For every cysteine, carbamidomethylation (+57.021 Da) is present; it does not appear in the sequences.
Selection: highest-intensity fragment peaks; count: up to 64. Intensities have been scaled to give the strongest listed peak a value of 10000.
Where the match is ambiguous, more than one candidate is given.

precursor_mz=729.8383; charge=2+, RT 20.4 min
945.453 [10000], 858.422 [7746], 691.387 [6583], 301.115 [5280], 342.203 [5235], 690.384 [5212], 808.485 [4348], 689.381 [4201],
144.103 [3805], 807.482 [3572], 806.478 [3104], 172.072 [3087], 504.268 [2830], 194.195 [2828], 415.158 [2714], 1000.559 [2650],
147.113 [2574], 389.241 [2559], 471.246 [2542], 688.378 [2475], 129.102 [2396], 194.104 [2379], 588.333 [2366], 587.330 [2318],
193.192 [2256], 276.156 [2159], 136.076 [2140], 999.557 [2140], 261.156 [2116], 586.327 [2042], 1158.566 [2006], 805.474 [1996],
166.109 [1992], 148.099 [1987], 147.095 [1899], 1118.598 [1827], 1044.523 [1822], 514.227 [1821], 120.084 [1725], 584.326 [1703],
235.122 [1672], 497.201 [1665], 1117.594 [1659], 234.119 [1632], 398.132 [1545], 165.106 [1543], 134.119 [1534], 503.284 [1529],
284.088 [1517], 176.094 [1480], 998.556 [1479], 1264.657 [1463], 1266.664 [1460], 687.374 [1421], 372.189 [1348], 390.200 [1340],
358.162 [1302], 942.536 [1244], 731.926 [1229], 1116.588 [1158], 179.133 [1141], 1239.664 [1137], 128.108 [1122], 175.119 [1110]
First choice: NGENVSPEELENK
Probability: 0.99
PTMs: none | Elemental formula: C59H95N17O26 | Calculated mass: 1457.6634 Da | Precursor error: -0.9 ppm | Bonds covered: 9 of 12 | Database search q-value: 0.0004 | Neutral mass: 1457.662 Da
Ion assignments:
945.453,y8
858.422,y7
301.115,b3
172.072,b2
415.158,b4
147.113,y1
129.102,y1-H2O
261.156,y2
1158.566,y10
1044.523,y9
514.227,b5
497.201,b5-NH3
398.132,b4-NH3
503.284,y4
284.088,b3-NH3
372.189,y3-H2O
390.200,y3

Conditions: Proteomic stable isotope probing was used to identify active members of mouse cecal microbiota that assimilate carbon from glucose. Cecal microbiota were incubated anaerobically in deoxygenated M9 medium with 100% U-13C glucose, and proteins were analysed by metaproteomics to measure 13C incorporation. Sample details: organism: mouse cecal microbiota; treatment: 100% U-13C glucose labelling; medium: deoxygenated M9 medium with 0.3 g/L sodium thioglycolate; setting: anaerobic incubation. Proteolysis was carried out with trypsin. Fragmentation by HCD; spectra measured on Orbitrap Fusion Lumos.